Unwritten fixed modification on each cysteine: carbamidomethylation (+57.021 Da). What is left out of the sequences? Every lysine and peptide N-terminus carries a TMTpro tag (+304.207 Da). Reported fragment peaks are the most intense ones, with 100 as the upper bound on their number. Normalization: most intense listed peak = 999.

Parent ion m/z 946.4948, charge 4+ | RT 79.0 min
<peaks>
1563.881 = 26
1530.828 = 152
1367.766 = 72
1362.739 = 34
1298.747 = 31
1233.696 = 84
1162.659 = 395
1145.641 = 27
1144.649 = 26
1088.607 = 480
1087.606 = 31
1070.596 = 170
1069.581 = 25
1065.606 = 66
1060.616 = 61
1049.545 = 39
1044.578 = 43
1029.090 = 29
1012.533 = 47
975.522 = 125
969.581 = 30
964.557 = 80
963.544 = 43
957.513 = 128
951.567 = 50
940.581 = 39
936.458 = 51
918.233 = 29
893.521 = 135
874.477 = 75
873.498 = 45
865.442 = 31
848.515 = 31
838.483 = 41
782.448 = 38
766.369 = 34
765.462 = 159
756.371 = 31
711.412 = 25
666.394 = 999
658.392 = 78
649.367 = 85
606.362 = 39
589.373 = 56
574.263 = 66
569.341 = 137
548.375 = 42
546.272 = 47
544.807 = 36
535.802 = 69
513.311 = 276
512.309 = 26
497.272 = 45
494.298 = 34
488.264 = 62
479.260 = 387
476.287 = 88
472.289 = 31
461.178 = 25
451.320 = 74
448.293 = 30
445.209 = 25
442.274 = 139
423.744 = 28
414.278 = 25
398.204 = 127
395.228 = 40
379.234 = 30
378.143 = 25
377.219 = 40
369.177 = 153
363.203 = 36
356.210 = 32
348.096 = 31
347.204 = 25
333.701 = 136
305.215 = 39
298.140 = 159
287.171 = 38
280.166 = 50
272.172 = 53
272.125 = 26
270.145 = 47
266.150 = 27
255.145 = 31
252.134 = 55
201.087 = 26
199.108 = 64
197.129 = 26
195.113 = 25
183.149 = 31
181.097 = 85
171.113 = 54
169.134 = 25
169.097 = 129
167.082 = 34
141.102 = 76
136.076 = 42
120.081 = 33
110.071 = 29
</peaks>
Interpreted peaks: 272.172 y2+, 472.289 y4+, 569.341 y5+, 666.394 y6+, 333.701 y6++, 765.462 y7+, 893.521 y8+, 964.557 y9+, 1065.606 y10+, 1162.659 y11+, 1233.696 y12+, 1362.739 y13+, 1530.828 y15+, 442.274 b1+, 513.311 b2+, 711.412 b4+, 356.210 b4++, 874.477 b5+, 975.522 b6+, 488.264 b6++, 1088.607 b7+, 544.807 b7++, 1298.747 b9+, 255.145 y2-NH3+, 649.367 y6-NH3+, 1144.649 y11-H2O+, 1145.641 y11-NH3+, 347.204 b4-H2O++, 957.513 b6-H2O+, 479.260 b6-H2O++, 1070.596 b7-H2O+, 535.802 b7-H2O++, 1367.766 b10-H3PO4+, 1563.881 b12-H3PO4+, 782.448 b12-H3PO4++, 414.278 a1+, 1060.616 a7+, 141.102 internal AP-CO, 169.097 internal AP, 169.134 internal PV-CO, 171.113 internal PT-CO, 181.097 internal PT-H2O, 195.113 internal PP, 197.129 internal PV, 199.108 internal PT, 201.087 internal AE, 252.134 internal APT-H2O, 270.145 internal APT, 272.125 internal AEA, 298.140 internal PAE, 369.177 internal PAEA, 378.143 internal PLS[+79.9663], 395.228 internal PPSL, 398.204 internal PTAQ, 497.272 internal PTAQV, 574.263 internal PLS[+79.9663]PV, 110.071 H immonium, 136.076 Y immonium, 305.215 whole tag
Sequences that fit:
* HAPTYTIPLS[+79.9663]PVLS[+79.9663]PTLPAEAPTAQVPPSLPR 0.80
* HAPTYTIPLS[+79.9663]PVLSPT[+79.9663]LPAEAPTAQVPPSLPR 0.15
Same sequence; the site is what is uncertain.
Source protein: mRNA-decapping enzyme 1A (DCP1A, Q9NPI6) | Protein positions: 306-337 | Organism: Homo sapiens

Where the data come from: The sample was sourced from Homo sapiens. Experimental condition: strain: HEC-50B; material: cells; time: 12 days culture; extract: phosphopeptides (Fe-NTA enrichment); mixed conditions: wild type and MAPK14 knockout, 2D monolayer and 3D spheroid; fraction: 4. Digestion was done with trypsin. The instrument was Orbitrap Exploris 480, and the fragmentation method was HCD.